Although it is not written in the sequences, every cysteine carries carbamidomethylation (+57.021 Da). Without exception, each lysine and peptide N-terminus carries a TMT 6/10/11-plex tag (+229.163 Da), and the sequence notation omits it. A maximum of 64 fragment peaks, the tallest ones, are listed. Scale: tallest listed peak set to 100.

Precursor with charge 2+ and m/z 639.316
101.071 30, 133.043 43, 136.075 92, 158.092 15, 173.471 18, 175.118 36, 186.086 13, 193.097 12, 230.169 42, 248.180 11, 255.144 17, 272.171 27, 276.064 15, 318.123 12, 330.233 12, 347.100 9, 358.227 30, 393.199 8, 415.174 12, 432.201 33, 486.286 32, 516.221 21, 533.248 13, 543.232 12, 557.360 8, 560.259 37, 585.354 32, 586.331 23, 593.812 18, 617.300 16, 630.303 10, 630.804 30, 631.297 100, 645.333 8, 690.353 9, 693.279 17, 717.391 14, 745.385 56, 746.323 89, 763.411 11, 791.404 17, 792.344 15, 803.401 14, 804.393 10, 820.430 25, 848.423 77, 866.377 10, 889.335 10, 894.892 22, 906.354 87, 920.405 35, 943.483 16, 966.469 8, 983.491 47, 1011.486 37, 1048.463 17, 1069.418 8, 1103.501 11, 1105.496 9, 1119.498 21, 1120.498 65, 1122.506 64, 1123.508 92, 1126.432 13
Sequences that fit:
1. QQVCPTCR (0.99)
Elemental formula: C48[13C]4H89N16[15N]O16S2
Matched intensity: 29%
Bond coverage: 6 of 7
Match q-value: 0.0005
Residues the ladder does not order: P5-T6
Peak annotations: 101.071: Q immonium, 133.043: C(cam) immonium, 158.092: y1-NH3, 175.118: y1, 230.169: tag ion, 318.123: y2-NH3, 330.233: a1, 358.227: b1, 486.286: b2, 516.221: y4-NH3, 533.248: y4, 557.360: a3, 585.354: b3, 630.804: p-NH3++, 693.279: y5, 717.391: a4, 745.385: b4, 792.344: y6, 920.405: y7, 943.483: b6

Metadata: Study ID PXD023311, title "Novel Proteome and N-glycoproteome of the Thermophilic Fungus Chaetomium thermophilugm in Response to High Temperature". Species sampled: Thermochaetoides thermophila. Conditions of this sample: strain: CGMCC 3.17990; material: mycelium; medium: CCM medium; time: 3 days growth; temperature: 30, 50 and 55 °C mixed in one TMT set; fraction: 6. Digestion protease: trypsin. MS instrument: Q Exactive Plus | fragmentation: HCD.